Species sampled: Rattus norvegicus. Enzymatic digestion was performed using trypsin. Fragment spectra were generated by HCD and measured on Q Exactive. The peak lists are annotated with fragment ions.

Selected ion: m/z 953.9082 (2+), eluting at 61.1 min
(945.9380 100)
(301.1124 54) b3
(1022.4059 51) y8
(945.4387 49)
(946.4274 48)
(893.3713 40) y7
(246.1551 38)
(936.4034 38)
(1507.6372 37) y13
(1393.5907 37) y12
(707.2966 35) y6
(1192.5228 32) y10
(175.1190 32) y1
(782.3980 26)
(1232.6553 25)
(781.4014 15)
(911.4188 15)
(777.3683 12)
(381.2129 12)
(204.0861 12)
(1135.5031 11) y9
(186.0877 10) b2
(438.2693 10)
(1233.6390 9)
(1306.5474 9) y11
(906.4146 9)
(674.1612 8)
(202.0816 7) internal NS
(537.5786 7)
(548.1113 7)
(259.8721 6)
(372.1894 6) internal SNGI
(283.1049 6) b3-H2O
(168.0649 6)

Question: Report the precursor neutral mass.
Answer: The value is 1905.802 Da, the product of (m/z − 1.00728) and 2.

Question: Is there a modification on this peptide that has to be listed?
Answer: No modification to report.

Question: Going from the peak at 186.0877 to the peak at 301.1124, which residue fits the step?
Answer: Gap of 115.0247 observed, consistent with residue mass 115.0269 for aspartate (D).

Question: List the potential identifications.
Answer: ANDVNSNGIEWSSENDR
Confidence in the match: confident
Next best: nothing close